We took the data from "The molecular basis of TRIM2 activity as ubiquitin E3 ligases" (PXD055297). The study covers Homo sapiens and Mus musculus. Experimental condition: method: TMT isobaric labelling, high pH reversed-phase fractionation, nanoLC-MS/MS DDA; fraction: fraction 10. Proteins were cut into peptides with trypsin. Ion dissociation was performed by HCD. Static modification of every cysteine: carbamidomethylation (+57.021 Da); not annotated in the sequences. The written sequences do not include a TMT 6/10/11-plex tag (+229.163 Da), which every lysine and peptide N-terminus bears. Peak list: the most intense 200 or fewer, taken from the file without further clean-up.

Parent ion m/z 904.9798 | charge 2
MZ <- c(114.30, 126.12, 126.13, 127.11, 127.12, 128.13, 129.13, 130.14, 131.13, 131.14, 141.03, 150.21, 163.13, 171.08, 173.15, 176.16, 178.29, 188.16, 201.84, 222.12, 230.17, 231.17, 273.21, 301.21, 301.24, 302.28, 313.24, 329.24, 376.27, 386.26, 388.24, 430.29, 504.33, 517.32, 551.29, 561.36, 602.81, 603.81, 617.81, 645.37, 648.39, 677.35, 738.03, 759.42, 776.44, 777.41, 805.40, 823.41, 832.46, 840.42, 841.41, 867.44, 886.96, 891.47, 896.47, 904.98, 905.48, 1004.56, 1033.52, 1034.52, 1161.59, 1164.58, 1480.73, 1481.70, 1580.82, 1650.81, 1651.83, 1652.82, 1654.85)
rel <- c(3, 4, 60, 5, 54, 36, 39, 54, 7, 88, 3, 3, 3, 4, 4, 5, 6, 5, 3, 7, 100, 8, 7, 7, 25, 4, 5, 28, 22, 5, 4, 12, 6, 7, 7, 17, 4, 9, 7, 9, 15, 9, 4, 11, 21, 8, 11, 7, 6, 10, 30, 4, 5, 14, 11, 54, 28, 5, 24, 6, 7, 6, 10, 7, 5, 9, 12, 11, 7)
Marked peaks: y1 +K 376.27; y2 +Q 504.33; y3 +G 561.36; y4 +S 648.39; y5 +Q 776.44; y6 +D 891.47; y7 +L 1004.56; y8 +C 1164.58; y11 +TSQ 1480.73; b1 +V 329.24; b2 +T 430.29; b3 +S 517.32; b4 +Q 645.37; b5 +C 805.40; b7 +LD 1033.52; y5-NH3 759.42; a1 301.24; a5 777.41; prec-NH3++ 896.47; prec++ 904.98; cleaved tag 230.17; reporter ion 126.12; reporter ion 126.13; reporter ion 127.12; reporter ion 128.13; reporter ion 129.13; reporter ion 130.14; reporter ion 131.14; cleaved tag isotope 231.17; prec++ isotope 905.48; b7 isotope 1034.52
Proposed peptide: VTSQCLDQSGQK
Certainty: 0.99
Not ruled out: none found
Modified residues: only the fixed ones | Elemental formula: C69[13C]8H131N19[15N]2O26S | Error: -3.0 ppm | Backbone bonds with an ion: 11 of 11 | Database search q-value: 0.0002 | Stretches of unproven order: none